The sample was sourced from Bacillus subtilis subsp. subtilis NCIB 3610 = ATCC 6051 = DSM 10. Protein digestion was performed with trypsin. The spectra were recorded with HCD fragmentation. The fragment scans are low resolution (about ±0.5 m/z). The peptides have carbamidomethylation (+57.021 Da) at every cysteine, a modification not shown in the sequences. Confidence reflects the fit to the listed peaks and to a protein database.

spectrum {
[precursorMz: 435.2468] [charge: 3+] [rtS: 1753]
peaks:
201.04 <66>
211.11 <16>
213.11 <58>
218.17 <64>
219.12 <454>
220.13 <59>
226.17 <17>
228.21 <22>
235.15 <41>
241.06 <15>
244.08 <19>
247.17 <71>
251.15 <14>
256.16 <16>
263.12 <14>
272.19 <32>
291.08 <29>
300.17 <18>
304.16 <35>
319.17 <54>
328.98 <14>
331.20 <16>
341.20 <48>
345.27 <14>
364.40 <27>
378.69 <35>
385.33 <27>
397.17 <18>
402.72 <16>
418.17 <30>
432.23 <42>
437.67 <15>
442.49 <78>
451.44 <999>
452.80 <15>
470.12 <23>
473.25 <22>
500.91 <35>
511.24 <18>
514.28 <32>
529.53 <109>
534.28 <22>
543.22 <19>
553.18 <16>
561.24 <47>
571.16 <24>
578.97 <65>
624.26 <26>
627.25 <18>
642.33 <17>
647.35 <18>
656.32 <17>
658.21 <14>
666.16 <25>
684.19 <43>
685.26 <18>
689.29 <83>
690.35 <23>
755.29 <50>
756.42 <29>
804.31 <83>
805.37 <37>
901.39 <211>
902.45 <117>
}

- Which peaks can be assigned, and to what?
  y2 at 218.17, y4 at 432.23, y5 at 561.24, y6 at 689.29, y7 at 804.31, y8 at 901.39, y8(2+) at 451.44, y9(2+) at 500.91, y10(2+) at 529.53, b2 at 247.17, b3 at 304.16, y2-NH3 at 201.04, a2 at 219.12, y6+i at 690.35, y7+i at 805.37, y8+i at 902.45

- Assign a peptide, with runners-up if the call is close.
  FVGVPDKETIAK [99%]

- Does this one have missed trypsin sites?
  Missed cleavages: 1; C-terminal to K7.

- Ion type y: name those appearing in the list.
  y2, y4, y5, y6, y7, y8, y9 and y10.

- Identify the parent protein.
  Protein translocase subunit SecDF (secDF, O32047), residues 529 to 540.